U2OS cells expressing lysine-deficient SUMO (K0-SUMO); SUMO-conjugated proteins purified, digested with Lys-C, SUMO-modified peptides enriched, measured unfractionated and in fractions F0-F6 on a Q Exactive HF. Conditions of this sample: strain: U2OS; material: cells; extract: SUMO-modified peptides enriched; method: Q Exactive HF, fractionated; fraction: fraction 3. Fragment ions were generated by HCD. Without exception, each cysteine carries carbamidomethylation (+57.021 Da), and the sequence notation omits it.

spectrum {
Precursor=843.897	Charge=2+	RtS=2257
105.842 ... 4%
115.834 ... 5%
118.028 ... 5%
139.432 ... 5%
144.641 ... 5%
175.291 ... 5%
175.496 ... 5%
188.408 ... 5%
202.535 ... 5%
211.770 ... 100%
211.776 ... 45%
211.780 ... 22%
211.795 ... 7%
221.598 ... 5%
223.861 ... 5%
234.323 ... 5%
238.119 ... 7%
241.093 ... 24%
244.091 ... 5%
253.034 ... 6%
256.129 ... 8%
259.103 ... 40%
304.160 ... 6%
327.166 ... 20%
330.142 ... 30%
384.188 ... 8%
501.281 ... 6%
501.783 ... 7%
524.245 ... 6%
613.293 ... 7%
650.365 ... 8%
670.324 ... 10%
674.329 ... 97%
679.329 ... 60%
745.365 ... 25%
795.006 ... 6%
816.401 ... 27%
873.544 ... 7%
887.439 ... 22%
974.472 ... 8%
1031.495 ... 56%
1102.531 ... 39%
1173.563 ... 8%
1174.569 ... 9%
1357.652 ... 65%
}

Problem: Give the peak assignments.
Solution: internal APS-H2O = 238.119; b3-H2O = 241.093; internal APS = 256.129; b3 = 259.103; y2 = 304.160; internal TGAP = 327.166; b4 = 330.142; internal PSAAG = 384.188; y14-H2O(2+) = 670.324; y5 = 674.329; y14(2+) = 679.329; y6 = 745.365; y7 = 816.401; y8 = 887.439; y9 = 974.472; y10 = 1031.495; y11 = 1102.531; y12 = 1173.563; y12 M+1 = 1174.569; y14 = 1357.652

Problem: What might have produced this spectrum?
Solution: (+43.01)-GTGAPSAAGSAAAPCLER
Certainty: confident

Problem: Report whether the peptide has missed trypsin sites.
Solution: None.

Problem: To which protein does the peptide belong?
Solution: Class E basic helix-loop-helix protein 41 (BHLHE41, Q9C0J9), residues 189 to 206.

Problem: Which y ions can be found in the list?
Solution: y2, y5, y6, y7, y8, y9, y10, y11, y12 and y14.

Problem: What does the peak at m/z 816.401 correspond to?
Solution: m/z 816.401 = y7; the last 7 residues (AAPCLER), charge 1+.